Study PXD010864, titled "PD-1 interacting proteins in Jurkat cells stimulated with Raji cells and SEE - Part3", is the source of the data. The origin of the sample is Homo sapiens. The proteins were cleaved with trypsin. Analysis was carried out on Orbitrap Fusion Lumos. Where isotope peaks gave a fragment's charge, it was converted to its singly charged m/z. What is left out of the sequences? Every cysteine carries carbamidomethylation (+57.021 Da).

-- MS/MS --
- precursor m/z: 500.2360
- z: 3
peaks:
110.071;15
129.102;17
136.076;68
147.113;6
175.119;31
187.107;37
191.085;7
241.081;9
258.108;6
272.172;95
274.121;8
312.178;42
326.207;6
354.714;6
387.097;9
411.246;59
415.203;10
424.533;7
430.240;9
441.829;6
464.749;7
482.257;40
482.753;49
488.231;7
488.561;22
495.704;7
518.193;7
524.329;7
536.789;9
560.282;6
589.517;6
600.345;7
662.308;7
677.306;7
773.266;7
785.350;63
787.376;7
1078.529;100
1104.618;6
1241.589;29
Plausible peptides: {"QEYDE[-18.0106]SGPSIVHR": "toss-up, 55%", "QEYDES[-18.0106]GPSIVHR": "long shot, 25%", "QEYD[-18.0106]ESGPSIVHR": "long shot, 5%"}
Measured neutral mass: 1497.686 Da
Ion assignments (top candidate):
  110.071 immonium H
  136.076 immonium Y
  175.119 y(1)
  241.081 b(2)-NH3
  258.108 b(2)
  312.178 y(2)
  354.714 y(6)²⁺
  411.246 y(3)
  482.257 y(9)²⁺
  518.193 b(4)-H2O
  524.329 y(4)
  677.306 y(12)-NH3²⁺
  773.266 b(7)-H2O
  1078.529 y(10)
  1241.589 y(11)